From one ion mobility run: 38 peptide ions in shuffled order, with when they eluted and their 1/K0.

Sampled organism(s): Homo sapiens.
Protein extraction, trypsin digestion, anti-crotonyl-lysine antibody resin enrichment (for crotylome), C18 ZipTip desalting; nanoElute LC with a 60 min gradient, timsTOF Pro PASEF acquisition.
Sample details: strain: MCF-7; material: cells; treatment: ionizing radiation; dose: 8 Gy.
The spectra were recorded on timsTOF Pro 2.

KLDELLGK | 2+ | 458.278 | 14.8 min | 0.826
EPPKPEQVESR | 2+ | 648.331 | 5.6 min | 0.944
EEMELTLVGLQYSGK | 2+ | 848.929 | 61.1 min | 1.113
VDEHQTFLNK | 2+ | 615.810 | 9.2 min | 0.939
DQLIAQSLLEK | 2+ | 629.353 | 47.7 min | 0.950
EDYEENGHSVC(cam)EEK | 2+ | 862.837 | 6.0 min | 1.063
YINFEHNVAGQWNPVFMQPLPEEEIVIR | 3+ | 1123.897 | 79.4 min | 1.081
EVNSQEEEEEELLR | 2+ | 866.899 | 29.2 min | 1.074
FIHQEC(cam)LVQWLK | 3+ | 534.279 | 49.5 min | 0.810
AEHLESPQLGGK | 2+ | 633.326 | 8.7 min | 0.938
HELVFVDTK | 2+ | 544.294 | 19.2 min | 0.896
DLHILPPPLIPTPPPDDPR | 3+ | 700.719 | 71.1 min | 0.903
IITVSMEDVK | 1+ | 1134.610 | 32.8 min | 1.228
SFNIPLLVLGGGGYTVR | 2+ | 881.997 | 81.4 min | 1.103
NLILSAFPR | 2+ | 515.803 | 49.1 min | 0.887
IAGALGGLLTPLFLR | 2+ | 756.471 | 84.6 min | 1.081
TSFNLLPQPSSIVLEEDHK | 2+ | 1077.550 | 61.1 min | 1.235
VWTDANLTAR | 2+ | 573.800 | 23.6 min | 0.902
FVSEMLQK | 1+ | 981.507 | 21.9 min | 1.166
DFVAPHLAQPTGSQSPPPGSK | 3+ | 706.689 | 28.1 min | 0.886
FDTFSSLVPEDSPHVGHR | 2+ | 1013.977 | 38.2 min | 1.199
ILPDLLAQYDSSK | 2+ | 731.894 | 55.9 min | 1.036
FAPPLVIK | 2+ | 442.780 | 40.0 min | 0.797
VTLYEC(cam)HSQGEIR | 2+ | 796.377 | 12.9 min | 1.072
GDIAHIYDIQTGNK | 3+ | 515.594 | 26.9 min | 0.779
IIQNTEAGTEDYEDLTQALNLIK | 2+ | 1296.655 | 78.8 min | 1.319
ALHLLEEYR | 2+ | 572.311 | 25.6 min | 0.936
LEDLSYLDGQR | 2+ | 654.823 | 35.0 min | 0.966
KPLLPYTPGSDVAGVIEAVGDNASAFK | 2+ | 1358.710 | 77.6 min | 1.351
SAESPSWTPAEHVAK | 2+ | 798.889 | 14.5 min | 1.061
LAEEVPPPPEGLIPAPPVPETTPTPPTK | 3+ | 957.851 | 68.7 min | 1.040
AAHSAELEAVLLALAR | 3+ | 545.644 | 71.3 min | 0.875
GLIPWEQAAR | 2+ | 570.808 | 43.1 min | 0.880
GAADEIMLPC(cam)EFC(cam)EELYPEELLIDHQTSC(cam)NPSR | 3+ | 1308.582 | 80.8 min | 1.152
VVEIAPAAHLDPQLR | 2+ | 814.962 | 38.1 min | 1.147
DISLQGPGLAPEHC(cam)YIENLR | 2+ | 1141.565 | 54.2 min | 1.245
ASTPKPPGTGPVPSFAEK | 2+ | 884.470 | 24.1 min | 1.130
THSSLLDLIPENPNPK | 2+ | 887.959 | 49.4 min | 1.150